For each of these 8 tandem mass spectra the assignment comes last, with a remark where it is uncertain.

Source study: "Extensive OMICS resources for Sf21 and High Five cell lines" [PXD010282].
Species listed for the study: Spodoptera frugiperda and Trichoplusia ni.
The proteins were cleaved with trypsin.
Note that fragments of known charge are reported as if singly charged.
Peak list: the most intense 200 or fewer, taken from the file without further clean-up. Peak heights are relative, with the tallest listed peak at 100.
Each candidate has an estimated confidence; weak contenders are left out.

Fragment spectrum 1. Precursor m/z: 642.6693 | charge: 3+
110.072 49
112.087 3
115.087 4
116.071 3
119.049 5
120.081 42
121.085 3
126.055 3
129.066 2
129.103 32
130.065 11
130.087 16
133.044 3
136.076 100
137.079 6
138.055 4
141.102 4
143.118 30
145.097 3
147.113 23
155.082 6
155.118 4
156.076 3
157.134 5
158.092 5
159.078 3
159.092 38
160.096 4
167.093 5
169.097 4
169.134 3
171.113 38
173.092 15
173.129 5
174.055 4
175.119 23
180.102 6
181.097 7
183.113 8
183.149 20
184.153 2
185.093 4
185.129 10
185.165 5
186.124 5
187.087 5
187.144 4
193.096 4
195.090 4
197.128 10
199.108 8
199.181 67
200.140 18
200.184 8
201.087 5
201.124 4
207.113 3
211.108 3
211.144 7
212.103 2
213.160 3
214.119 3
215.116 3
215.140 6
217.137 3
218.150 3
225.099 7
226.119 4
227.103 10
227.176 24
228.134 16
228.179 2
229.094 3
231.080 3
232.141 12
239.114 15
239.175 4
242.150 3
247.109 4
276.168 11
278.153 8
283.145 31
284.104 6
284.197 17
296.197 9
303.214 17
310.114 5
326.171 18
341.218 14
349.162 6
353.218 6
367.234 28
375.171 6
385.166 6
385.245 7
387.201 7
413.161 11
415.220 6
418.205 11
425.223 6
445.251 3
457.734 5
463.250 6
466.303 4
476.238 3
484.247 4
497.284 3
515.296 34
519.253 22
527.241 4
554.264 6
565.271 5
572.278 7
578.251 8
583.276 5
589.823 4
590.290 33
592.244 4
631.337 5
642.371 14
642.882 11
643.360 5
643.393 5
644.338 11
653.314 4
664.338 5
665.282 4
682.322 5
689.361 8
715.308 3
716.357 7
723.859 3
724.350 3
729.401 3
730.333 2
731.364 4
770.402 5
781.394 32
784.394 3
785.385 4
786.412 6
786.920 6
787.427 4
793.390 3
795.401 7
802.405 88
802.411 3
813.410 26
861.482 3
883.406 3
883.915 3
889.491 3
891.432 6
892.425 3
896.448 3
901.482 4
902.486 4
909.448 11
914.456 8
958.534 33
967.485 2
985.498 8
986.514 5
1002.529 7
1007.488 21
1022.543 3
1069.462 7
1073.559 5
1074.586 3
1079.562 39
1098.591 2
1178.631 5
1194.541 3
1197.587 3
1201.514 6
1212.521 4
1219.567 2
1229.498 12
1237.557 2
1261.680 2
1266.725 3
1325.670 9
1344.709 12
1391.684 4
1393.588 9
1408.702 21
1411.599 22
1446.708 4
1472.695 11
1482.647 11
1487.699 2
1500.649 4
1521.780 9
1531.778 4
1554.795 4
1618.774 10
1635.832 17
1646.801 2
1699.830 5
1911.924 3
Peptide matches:
1. LLNLM(ox)M(ox)VGLQHEPDRK (0.50)
2. LINLM(ox)M(ox)VGLQHEPDRK (0.50)
Leucine and isoleucine cannot be told apart here.
Annotated peaks (first sequence): 110.072: imm(H), 112.087: imm(R-NH3), 129.103: y1-H2O, 130.087: y1-NH3, 147.113: y1, 199.181: a2, 200.184: a2 13C, 227.176: b2, 228.179: b2 13C, 303.214: y2, 341.218: b3, 375.171: int. NLM(ox), 497.284: y4-H2O, 515.296: y4, 589.823: y10 2+, 644.338: y5, 781.394: y6, 784.394: y13-H2O 2+, 793.390: y13 2+, 891.432: y7-H2O, 892.425: y7-NH3, 909.448: y7, 1022.543: y8, 1079.562: y9, 1178.631: y10, 1325.670: y11, 1408.702: y12-CH4SO, 1472.695: y12, 1521.780: y13-CH4SO, 1635.832: y14-CH4SO, 1699.830: y14

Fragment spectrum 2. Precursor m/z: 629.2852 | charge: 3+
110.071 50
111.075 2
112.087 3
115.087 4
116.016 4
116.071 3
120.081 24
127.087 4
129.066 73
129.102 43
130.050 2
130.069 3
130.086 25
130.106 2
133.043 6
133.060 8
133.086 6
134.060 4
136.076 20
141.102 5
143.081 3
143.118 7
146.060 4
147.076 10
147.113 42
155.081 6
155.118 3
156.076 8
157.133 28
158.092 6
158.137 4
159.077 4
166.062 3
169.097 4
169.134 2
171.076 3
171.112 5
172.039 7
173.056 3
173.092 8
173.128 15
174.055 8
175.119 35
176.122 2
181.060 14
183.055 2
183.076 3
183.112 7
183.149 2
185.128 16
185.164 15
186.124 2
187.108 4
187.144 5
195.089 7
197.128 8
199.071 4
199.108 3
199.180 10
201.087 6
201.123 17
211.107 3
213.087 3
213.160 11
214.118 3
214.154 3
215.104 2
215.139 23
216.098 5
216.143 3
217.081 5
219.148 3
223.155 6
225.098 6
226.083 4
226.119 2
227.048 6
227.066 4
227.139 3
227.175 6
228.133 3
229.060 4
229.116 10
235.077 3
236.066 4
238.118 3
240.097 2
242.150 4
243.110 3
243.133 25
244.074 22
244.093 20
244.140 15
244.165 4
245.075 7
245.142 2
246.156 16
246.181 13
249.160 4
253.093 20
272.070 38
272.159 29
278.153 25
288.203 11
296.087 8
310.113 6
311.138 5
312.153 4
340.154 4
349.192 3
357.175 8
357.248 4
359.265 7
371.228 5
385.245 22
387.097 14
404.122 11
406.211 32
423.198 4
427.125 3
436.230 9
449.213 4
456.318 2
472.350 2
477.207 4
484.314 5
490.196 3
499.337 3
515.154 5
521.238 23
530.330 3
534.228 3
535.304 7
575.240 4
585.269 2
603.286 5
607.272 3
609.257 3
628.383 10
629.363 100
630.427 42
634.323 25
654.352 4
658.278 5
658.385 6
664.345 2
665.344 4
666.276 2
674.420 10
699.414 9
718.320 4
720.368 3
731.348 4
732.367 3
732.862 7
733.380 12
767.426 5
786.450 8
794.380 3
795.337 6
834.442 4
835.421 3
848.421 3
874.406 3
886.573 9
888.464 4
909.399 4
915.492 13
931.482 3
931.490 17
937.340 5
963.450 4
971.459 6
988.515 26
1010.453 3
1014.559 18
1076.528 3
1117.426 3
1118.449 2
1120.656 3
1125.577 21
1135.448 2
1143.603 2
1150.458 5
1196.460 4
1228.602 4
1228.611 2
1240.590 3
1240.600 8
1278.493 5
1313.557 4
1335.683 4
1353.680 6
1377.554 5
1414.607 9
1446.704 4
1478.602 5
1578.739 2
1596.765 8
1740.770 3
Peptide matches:
1. EC(cam)DQIDHGPTVLDGAMK (0.99)
Molecular formula: C77H124N22O29S2
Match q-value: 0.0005
Order taken from the database: E1-C2, D3-Q4, T10-V11
Annotated peaks: 110.071: imm(H), 111.075: imm(H) 13C, 129.102: y1-H2O, 130.086: y1-NH3, 133.043: imm(C(cam)), 147.113: y1, 244.093: int. DGA, 272.070: b2-H2O, 278.153: y2, 310.113: int. DHG, 349.192: y3, 357.175: int. DQI, 387.097: b3-H2O, 404.122: int. C(cam)DQ, 406.211: y4, 423.198: int. IDHG, 515.154: b4-H2O, 521.238: y5, 634.323: y6, 732.367: y14-H2O 2+, 732.862: y14-NH3 2+, 834.442: y8, 931.490: y9, 937.340: b8-H2O, 988.515: y10, 1125.577: y11, 1135.448: b10-H2O, 1240.600: y12, 1335.683: y13-H2O, 1353.680: y13, 1596.765: y15

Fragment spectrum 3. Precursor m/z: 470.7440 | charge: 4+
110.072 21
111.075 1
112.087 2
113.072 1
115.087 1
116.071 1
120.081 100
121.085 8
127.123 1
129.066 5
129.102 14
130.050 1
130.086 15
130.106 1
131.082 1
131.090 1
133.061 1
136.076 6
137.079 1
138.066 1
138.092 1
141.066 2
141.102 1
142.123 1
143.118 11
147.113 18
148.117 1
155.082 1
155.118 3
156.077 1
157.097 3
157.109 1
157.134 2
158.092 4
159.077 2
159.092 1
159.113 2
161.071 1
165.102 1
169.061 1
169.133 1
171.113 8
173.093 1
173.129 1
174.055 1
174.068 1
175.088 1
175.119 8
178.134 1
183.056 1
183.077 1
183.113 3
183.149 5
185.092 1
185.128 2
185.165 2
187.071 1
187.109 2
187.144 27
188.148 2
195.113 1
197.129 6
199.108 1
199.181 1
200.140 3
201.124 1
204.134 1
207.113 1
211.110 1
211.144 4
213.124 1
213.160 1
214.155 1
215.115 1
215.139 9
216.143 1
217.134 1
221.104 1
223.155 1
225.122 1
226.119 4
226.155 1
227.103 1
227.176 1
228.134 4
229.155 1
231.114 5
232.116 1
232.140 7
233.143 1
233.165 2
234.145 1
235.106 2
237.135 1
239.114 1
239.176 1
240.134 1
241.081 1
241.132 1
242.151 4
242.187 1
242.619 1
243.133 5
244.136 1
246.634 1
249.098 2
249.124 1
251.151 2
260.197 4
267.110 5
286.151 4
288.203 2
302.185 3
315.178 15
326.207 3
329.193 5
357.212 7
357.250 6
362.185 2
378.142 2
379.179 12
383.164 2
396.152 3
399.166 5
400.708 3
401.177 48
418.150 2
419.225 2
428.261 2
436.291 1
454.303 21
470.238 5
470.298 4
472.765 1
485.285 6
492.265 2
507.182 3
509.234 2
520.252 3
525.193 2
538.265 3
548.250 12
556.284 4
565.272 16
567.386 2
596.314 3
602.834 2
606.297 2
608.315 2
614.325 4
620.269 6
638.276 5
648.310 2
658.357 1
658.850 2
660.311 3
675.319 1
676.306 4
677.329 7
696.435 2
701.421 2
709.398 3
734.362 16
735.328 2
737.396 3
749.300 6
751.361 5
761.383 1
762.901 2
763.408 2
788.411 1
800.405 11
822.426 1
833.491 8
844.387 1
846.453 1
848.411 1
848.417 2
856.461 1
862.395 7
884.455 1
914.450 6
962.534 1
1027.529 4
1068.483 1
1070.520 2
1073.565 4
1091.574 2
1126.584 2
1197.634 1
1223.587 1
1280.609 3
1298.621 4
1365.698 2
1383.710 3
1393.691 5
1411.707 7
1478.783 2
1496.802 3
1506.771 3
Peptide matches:
1. REDFQIEEHELPPLK (0.99)
Molecular formula: C84H130N22O27
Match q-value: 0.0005
Order taken from the database: R1-E2
Annotated peaks: 110.072: imm(H), 111.075: imm(H) 13C, 112.087: imm(R-NH3), 120.081: imm(F), 121.085: imm(F) 13C, 129.102: y1-H2O, 130.086: y1-NH3, 130.106: y1-H2O 13C, 131.090: y1-NH3 13C, 147.113: y1, 148.117: y1 13C, 183.149: int. LP-CO, 195.113: int. PP, 211.144: int. LP, 214.155: int. QI-CO, 215.139: int. IE-CO, 216.143: int. IE-CO 13C, 225.122: int. IE-H2O, 239.114: int. EH-CO, 242.151: int. QI, 242.187: y2-H2O, 243.133: int. IE, 244.136: int. IE 13C, 249.098: int. EH-H2O, 260.197: y2, 267.110: int. EH, 286.151: b2, 357.250: y3, 378.142: int. EEH-H2O, 383.164: b3-H2O, 396.152: int. EEH, 401.177: b3, 436.291: y4-H2O, 454.303: y4, 472.765: y8-H2O 2+, 509.234: int. IEEH, 520.252: a4, 525.193: int. EEHE, 548.250: b4, 567.386: y5, 602.834: y10 2+, 648.310: a5, 676.306: b5, 696.435: y6, 833.491: y7, 962.534: y8, 1073.565: y9-H2O, 1091.574: y9

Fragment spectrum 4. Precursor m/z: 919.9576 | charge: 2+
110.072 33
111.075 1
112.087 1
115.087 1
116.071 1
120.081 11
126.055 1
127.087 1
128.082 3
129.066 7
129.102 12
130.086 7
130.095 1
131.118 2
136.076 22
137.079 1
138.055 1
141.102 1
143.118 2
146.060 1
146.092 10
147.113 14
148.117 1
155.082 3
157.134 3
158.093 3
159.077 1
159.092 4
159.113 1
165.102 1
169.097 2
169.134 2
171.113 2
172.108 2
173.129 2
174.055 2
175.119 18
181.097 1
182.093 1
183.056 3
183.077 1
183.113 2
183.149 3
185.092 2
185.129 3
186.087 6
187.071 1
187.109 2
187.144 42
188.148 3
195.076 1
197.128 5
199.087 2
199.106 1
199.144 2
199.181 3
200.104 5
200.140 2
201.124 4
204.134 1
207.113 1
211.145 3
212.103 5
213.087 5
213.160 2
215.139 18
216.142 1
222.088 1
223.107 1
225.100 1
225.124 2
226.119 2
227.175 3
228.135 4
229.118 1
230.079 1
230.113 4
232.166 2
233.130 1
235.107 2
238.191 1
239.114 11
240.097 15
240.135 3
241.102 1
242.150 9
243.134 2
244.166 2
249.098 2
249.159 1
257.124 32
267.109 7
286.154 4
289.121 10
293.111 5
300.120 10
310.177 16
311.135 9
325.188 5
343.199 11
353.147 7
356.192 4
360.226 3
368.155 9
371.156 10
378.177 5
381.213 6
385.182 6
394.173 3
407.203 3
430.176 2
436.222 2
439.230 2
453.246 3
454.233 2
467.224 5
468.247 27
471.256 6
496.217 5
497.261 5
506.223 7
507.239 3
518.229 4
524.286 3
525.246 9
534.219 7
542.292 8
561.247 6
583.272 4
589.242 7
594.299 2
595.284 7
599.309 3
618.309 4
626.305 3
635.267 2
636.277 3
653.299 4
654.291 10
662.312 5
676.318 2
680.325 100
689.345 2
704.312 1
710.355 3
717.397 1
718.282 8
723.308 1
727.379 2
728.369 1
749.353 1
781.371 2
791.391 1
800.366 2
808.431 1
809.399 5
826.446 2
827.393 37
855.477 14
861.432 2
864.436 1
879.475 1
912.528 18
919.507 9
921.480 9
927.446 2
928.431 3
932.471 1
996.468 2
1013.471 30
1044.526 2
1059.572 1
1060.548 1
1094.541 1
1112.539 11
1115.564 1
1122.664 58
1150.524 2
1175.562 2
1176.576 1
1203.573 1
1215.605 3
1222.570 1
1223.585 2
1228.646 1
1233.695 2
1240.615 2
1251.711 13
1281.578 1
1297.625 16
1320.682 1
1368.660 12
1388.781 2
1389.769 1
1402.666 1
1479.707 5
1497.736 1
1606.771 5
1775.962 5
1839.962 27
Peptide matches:
1. TLQQAGQVWFPDSAYK (0.99)
Molecular formula: C85H123N21O25
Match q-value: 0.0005
Order taken from the database: T1-L2
Annotated peaks: 120.081: imm(F), 129.066: int. AG, 129.102: y1-H2O, 130.086: y1-NH3, 136.076: imm(Y), 137.079: imm(Y) 13C, 147.113: y1, 148.117: y1 13C, 158.093: int. GQ-CO, 159.077: int. SA, 159.092: imm(W), 172.108: int. QA-CO, 185.092: int. PD-CO, 186.087: int. GQ, 187.144: a2, 188.148: a2 13C, 197.128: b2-H2O, 200.104: int. QA, 200.140: int. QV-CO, 207.113: int. AY-CO, 213.087: int. PD, 215.139: b2, 216.142: b2 13C, 228.135: int. QV, 235.107: int. AY, 242.150: int. LQ, 257.124: int. QQ, 286.154: int. VW, 300.120: int. PDS, 310.177: y2, 325.188: b3-H2O, 343.199: b3, 356.192: int. AGQV, 371.156: int. PDSA, 381.213: y3, 385.182: int. QQAG, 453.246: b4-H2O, 454.233: b4-NH3, 468.247: y4, 471.256: b4, 507.239: y8 2+, 524.286: b5-H2O, 534.219: int. PDSAY, 542.292: b5, 583.272: y5, 599.309: b6, 662.312: y6-H2O, 676.318: y12-NH3 2+, 680.325: y6, 710.355: b7-NH3, 727.379: b7, 808.431: b8-H2O, 826.446: b8, 827.393: y7, 1013.471: y8, 1094.541: y9-H2O, 1112.539: y9, 1223.585: y10-NH3, 1297.625: y11, 1368.660: y12, 1606.771: y14-H2O

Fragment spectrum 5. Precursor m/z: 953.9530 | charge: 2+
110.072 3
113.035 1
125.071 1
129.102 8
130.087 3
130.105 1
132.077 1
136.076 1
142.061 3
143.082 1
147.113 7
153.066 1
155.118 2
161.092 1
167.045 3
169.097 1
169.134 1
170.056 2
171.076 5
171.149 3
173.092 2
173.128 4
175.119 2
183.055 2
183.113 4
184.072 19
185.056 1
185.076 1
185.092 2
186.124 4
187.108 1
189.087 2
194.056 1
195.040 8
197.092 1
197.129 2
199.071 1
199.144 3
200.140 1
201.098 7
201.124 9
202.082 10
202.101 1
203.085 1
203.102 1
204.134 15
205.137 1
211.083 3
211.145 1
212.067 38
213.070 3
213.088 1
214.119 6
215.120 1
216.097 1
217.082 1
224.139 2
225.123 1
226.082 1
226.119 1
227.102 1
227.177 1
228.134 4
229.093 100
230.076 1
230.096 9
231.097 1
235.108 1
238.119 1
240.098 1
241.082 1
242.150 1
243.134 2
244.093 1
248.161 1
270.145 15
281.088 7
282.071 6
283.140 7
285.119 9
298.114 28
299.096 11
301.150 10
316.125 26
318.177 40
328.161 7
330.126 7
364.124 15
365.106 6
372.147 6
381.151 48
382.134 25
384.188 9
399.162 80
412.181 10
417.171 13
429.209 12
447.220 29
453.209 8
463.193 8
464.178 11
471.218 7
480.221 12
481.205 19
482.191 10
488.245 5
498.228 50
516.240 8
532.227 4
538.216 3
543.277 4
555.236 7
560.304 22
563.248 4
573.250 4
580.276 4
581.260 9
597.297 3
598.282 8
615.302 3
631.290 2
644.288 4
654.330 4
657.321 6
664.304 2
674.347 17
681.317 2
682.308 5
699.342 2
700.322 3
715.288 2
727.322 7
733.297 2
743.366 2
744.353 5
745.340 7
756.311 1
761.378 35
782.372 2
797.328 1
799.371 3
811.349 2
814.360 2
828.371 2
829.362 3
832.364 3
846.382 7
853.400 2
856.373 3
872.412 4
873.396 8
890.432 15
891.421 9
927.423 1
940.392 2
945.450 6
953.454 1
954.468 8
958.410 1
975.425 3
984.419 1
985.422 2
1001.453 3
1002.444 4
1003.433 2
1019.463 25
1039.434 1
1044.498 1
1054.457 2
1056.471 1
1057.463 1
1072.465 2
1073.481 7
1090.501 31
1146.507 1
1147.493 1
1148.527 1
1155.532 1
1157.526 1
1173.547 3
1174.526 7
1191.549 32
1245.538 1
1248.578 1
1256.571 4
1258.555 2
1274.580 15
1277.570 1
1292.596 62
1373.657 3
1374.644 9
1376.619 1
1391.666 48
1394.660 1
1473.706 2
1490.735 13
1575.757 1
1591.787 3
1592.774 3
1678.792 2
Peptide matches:
1. NNSTVVTTAEESNLENGK (0.99)
Molecular formula: C76H127N23O34
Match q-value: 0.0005
Order taken from the database: none
Annotated peaks: 129.102: y1-H2O, 130.087: y1-NH3, 130.105: y1-H2O 13C, 147.113: y1, 161.092: int. ST-CO, 171.076: int. ST-H2O, 171.149: int. VV-CO, 173.092: int. TA, 173.128: int. TV-CO, 183.113: int. TV-H2O, 184.072: int. NS-H2O, 185.076: int. NS-H2O 13C, 185.092: int. TT-H2O, 186.124: y2-H2O, 187.108: y2-NH3, 189.087: int. ST, 199.071: int. ES-H2O, 199.144: int. VV, 200.140: int. NL-CO, 201.098: a2, 201.124: int. TV, 202.082: int. NS, 202.101: a2 13C, 203.085: int. NS 13C, 203.102: int. TT, 204.134: y2, 205.137: y2 13C, 211.083: b2-H2O, 212.067: b2-NH3, 213.070: b2-NH3 13C, 216.097: int. EN-CO, 217.082: int. ES, 225.123: int. LE-H2O, 226.082: int. EN-H2O, 228.134: int. NL, 229.093: b2, 230.096: b2 13C, 231.097: b2 13C2, 243.134: int. LE, 244.093: int. EN, 298.114: b3-H2O, 299.096: b3-NH3, 301.150: y3-NH3, 316.125: b3, 318.177: y3, 399.162: b4-H2O, 417.171: b4, 429.209: y4-H2O, 447.220: y4, 471.218: int. NLEN, 488.245: a5, 498.228: b5-H2O, 516.240: b5, 543.277: y5-NH3, 560.304: y5, 597.297: b6-H2O, 598.282: b6-NH3, 657.321: y6-NH3, 674.347: y6, 743.366: y7-H2O, 744.353: y7-NH3, 761.378: y7, 872.412: y8-H2O, 873.396: y8-NH3, 1001.453: y9-H2O, 1002.444: y9-NH3, 1019.463: y9, 1073.481: y10-NH3, 1090.501: y10, 1173.547: y11-H2O, 1174.526: y11-NH3, 1191.549: y11, 1274.580: y12-H2O, 1292.596: y12, 1373.657: y13-H2O, 1374.644: y13-NH3, 1391.666: y13, 1473.706: y14-NH3, 1490.735: y14, 1591.787: y15

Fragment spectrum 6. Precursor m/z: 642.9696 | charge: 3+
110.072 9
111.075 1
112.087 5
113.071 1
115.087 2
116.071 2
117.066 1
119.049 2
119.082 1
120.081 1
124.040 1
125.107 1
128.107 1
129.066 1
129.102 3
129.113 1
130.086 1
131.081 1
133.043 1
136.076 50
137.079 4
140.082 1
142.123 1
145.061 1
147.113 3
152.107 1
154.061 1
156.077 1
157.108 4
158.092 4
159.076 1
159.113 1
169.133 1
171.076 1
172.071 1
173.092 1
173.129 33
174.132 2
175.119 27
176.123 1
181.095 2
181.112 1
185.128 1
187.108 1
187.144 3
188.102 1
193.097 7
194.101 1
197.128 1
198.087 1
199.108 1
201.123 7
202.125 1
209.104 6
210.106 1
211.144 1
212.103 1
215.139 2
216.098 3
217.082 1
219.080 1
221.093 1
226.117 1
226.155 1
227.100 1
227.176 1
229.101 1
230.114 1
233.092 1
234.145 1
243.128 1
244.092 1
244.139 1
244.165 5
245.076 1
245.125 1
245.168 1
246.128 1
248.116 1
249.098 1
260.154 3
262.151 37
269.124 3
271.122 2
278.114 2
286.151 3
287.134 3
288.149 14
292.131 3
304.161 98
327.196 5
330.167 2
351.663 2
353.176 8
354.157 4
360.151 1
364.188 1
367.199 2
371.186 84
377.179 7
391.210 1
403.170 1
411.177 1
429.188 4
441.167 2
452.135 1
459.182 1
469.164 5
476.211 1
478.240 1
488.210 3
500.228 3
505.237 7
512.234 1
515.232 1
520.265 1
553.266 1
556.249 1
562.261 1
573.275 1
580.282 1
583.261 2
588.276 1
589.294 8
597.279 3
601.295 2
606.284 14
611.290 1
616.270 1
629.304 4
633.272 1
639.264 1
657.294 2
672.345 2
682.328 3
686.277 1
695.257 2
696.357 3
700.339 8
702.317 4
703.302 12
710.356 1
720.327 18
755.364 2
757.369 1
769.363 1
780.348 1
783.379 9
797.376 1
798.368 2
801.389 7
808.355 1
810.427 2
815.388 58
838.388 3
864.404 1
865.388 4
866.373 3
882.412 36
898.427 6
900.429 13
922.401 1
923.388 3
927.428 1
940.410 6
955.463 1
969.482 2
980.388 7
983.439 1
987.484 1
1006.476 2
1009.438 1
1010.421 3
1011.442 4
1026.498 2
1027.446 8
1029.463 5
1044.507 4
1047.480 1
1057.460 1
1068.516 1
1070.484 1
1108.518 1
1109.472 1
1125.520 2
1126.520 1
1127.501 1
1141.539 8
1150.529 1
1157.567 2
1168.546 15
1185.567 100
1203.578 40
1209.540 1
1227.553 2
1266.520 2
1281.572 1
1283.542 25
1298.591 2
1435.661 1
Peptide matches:
1. SLYQHATVSGYNTQDSR (0.99)
Molecular formula: C81H123N25O30
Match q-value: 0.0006
Order taken from the database: S1-L2
Annotated peaks: 110.072: imm(H), 111.075: imm(H) 13C, 112.087: imm(R-NH3), 129.113: imm(R), 136.076: imm(Y), 137.079: imm(Y) 13C, 157.108: y1-H2O, 158.092: y1-NH3, 173.129: a2, 174.132: a2 13C, 175.119: y1, 176.123: y1 13C, 201.123: b2, 202.125: b2 13C, 244.139: y2-H2O, 245.125: y2-NH3, 246.128: y2-NH3 13C, 262.151: y2, 351.663: y6-H2O 2+, 360.151: y3-NH3, 364.188: b3, 377.179: y3, 429.188: int. YQH, 459.182: int. NTQD, 488.210: y4-NH3, 500.228: int. YQHA, 505.237: y4, 588.276: y5-H2O, 606.284: y5, 611.290: b5-H2O, 629.304: b5, 672.345: a6, 682.328: b6-H2O, 700.339: b6, 702.317: y6-H2O, 703.302: y6-NH3, 720.327: y6, 783.379: b7-H2O, 801.389: b7, 865.388: y7-H2O, 922.401: y8-H2O, 923.388: y8-NH3, 940.410: y8, 969.482: b9-H2O, 987.484: b9, 1009.438: y9-H2O, 1010.421: y9-NH3, 1026.498: b10-H2O, 1027.446: y9, 1044.507: b10, 1209.540: y11-H2O, 1227.553: y11, 1281.572: y12-NH3, 1298.591: y12, 1435.661: y13

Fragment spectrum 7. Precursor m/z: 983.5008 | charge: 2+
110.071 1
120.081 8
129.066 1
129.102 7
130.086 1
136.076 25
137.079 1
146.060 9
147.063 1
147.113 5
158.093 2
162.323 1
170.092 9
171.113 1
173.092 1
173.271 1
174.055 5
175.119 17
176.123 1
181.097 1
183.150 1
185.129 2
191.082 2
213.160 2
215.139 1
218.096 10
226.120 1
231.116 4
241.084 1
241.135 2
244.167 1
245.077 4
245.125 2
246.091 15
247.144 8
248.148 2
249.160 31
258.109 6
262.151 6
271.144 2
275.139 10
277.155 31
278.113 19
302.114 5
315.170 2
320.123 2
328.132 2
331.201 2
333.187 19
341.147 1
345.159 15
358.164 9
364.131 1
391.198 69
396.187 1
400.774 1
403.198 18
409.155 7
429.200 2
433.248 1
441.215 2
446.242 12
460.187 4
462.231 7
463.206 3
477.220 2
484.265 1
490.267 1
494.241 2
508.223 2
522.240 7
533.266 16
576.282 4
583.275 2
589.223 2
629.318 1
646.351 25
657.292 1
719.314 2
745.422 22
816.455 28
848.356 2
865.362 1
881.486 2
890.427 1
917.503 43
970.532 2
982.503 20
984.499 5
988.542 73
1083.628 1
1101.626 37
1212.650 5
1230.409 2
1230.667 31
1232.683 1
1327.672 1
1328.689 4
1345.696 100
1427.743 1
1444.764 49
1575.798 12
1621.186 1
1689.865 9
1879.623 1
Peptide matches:
1. LYNMVDELATAVLAEASR (0.99)
Molecular formula: C85H140N22O29S
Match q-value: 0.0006
Order taken from the database: L1-Y2
Annotated peaks: 136.076: imm(Y), 137.079: imm(Y) 13C, 158.093: y1-NH3, 171.113: int. AV, 173.092: int. AT, 175.119: y1, 176.123: y1 13C, 185.129: int. LA, 213.160: int. VL, 218.096: int. NM-CO, 231.116: int. MV, 245.077: int. DE, 245.125: y2-NH3, 246.091: int. NM, 249.160: a2, 262.151: y2, 277.155: b2, 278.113: int. YN, 333.187: y3, 345.159: int. NMV, 358.164: int. DEL, 391.198: b3, 409.155: int. YNM, 429.200: int. DELA, 460.187: int. NMVD, 462.231: y4, 494.241: a4, 508.223: int. YNMV, 522.240: b4, 533.266: y5, 646.351: y6, 719.314: b6-NH3, 745.422: y7, 816.455: y8, 848.356: b7-NH3, 917.503: y9, 970.532: y10-H2O, 988.542: y10, 1101.626: y11, 1212.650: y12-H2O, 1230.667: y12, 1345.696: y13, 1427.743: y14-NH3, 1444.764: y14, 1575.798: y15

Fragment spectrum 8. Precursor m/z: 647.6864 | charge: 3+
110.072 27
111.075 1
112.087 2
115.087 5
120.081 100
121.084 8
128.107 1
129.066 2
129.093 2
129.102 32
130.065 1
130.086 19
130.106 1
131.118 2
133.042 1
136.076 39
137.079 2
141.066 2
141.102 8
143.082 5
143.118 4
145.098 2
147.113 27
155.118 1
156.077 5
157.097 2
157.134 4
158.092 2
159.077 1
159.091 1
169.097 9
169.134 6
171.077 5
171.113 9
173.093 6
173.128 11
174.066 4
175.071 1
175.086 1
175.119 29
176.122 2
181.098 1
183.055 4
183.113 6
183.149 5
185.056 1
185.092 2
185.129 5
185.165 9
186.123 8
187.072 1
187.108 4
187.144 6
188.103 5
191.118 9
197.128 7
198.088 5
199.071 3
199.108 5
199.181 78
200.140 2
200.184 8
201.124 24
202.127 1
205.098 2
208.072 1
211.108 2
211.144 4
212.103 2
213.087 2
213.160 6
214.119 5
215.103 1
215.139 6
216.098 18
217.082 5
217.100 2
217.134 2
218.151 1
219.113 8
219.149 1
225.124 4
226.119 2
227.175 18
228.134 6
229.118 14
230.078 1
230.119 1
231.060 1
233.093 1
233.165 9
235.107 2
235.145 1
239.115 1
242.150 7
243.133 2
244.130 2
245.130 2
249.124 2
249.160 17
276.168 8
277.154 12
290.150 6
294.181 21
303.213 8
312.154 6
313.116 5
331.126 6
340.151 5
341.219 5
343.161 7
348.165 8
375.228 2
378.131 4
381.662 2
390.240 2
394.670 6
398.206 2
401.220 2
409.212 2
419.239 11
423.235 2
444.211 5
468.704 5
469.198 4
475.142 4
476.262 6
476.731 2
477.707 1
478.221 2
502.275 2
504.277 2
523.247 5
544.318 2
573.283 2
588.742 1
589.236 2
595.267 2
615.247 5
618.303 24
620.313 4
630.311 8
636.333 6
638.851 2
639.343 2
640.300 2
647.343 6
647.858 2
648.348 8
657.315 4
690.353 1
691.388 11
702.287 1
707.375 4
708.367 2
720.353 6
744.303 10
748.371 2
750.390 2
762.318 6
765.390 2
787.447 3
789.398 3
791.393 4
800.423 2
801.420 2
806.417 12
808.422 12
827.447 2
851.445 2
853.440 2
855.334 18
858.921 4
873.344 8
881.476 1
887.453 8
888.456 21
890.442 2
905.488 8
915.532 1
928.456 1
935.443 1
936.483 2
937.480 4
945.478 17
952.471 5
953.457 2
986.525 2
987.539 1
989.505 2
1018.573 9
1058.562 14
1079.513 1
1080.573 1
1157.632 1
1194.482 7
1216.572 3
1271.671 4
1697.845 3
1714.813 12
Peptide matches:
1. LINTDINVLHTALNDFK (0.99)
Molecular formula: C87H141N23O27
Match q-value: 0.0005
Order taken from the database: D5-I6
Annotated peaks: 110.072: imm(H), 111.075: imm(H) 13C, 120.081: imm(F), 121.084: imm(F) 13C, 129.102: y1-H2O, 130.086: y1-NH3, 130.106: y1-H2O 13C, 147.113: y1, 199.181: a2, 200.184: a2 13C, 227.175: b2, 276.168: y2-H2O, 277.154: y2-NH3, 294.181: y2, 313.116: int. NTD-H2O, 331.126: int. NTD, 341.219: b3, 343.161: int. DIN, 409.212: y3, 423.235: int. LHTA, 444.211: int. INTD, 523.247: y4, 636.333: y5, 707.375: y6, 750.390: y13 2+, 791.393: y7-NH3, 808.422: y7, 928.456: y8-NH3, 945.478: y8, 1058.562: y9, 1157.632: y10, 1271.671: y11, 1697.845: y15-NH3